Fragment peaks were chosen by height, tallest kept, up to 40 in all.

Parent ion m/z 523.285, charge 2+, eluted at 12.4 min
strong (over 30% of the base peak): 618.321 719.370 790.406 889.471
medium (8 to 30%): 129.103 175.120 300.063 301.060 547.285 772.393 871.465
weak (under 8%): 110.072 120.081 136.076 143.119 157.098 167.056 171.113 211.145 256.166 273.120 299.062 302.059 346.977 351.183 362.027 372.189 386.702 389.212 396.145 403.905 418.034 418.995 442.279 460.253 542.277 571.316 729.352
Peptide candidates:
1. GVVATASAVDR: 99%
Mods: none; Elemental formula: C43H76N14O16; Calculated mass: 1044.5564 Da; Matched intensity: 80%; Bond coverage: 8 of 10; From protein: AP2 domain transcription factor AP2IX-4 (BN1205_082810, B9QDW5); Location: 699-709; Taxon: Toxoplasma gondii; Observed mass: 1044.555 Da; Stretches of unproven order: G1-V2, V9-D10
Interpreted peaks:
ion	m/z
a2	129.103
int. VA-CO	143.119
b2	157.098
int. VA	171.113
y1	175.120
b3	256.166
y2-NH3	273.120
y7-H2O(2+)	351.183
y3-NH3	372.189
y8-H2O(2+)	386.702
y3	389.212
y4	460.253
y5	547.285
y6	618.321
y7	719.370
y8-H2O	772.393
y8	790.406
y9	889.471

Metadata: Organisms in this study: Toxoplasma gondii RH and Toxoplasma gondii PRU. The sample: genotype: HA-Flag-tagged MORC, ku80 knockout; material: parasite cell extract, affinity purified eluate gel band; treatment: anti-FLAG pull-down of MORC. Proteins were proteolysed with trypsin.